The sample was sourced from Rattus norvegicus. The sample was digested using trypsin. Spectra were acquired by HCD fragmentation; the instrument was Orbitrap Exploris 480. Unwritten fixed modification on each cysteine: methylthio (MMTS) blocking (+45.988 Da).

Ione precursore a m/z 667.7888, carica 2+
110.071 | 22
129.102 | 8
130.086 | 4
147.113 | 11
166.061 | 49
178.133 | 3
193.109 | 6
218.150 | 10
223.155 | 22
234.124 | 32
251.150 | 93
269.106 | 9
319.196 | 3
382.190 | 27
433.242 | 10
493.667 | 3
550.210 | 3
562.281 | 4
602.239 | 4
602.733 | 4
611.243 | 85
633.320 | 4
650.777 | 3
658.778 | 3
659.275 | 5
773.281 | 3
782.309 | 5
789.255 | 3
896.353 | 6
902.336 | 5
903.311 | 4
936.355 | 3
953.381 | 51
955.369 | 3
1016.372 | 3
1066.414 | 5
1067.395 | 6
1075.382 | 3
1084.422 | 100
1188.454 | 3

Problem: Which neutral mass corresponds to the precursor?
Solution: Using (m/z − 1.00728) × 2, the mass is 1333.563 Da.

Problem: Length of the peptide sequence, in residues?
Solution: A total of 12 residues.

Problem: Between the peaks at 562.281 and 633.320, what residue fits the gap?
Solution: With a residue mass of 71.037, alanine (A) matches the gap of 71.039.

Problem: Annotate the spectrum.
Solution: 1084.422 -> y10, 251.150 -> b2, 611.243 -> y11^2, 953.381 -> y9, 382.190 -> b3, 110.071 -> imm H, 223.155 -> a2, 147.113 -> y1, 433.242 -> y4, 218.150 -> y2, 269.106 -> int HM, 129.102 -> y1-H2O, 1067.395 -> y10-NH3, 896.353 -> y8, 1066.414 -> y10-H2O, 782.309 -> y7, 659.275 -> precursor-NH3^2, 902.336 -> b8, 130.086 -> y1-NH3, 602.733 -> y11-NH3^2, 602.239 -> y11-H2O^2, 562.281 -> y5, 633.320 -> y6, 319.196 -> y3, 936.355 -> y9-NH3, 1188.454 -> b11, 658.778 -> precursor-H2O^2, 773.281 -> b7, 550.210 -> b10-H2O^2, 1016.372 -> b9

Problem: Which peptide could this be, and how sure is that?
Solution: {"IHMGNCAENTAK": 0.99}